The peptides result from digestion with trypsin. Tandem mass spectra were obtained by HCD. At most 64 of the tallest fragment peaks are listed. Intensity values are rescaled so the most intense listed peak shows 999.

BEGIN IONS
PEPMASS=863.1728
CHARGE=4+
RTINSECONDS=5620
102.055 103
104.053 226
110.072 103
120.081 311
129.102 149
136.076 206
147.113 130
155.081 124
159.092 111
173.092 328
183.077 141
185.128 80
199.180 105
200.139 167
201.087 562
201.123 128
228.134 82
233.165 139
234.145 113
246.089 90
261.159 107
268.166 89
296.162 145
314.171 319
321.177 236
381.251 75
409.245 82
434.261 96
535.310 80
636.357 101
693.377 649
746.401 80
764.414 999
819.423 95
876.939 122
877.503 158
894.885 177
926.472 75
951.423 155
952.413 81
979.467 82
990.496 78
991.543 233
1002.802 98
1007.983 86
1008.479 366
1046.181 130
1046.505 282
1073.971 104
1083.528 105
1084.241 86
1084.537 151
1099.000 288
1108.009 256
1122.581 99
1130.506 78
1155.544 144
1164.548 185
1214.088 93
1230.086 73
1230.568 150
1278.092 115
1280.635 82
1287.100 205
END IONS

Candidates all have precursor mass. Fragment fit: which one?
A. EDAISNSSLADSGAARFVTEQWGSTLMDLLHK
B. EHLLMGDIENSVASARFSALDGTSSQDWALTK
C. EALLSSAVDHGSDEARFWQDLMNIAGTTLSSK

Best fit: C

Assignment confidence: 99%
Marked peaks: 102.06 -> a_1, 104.05 -> M immonium, 110.07 -> H immonium, 120.08 -> F immonium, 129.10 -> y_1-H2O, 147.11 -> y_1, 159.09 -> W immonium, 173.09 -> a_2, 183.08 -> b_2-H2O, 185.13 -> internal-AL, 200.14 -> internal-NI-CO, 201.09 -> b_2, 201.12 -> internal-LS, 228.13 -> internal-NI, 234.15 -> y_2, 246.09 -> internal-MN, 296.16 -> b_3-H2O, 314.17 -> b_3, 321.18 -> y_3, 409.25 -> b_4-H2O, 434.26 -> y_4, 535.31 -> y_5, 636.36 -> y_6, 693.38 -> y_7, 746.40 -> y_8-H2O, 764.41 -> y_8, 877.50 -> y_9, 979.47 -> y_27³⁺, 991.54 -> y_10, 1008.48 -> y_28³⁺, 1046.18 -> y_29³⁺, 1084.54 -> y_19²⁺, 1099.00 -> b_20-H2O²⁺, 1108.01 -> b_20²⁺, 1122.58 -> y_11, 1155.54 -> b_21-H2O²⁺, 1164.55 -> b_21²⁺, 1214.09 -> y_22²⁺, 1278.09 -> b_23-H2O²⁺, 1287.10 -> b_23²⁺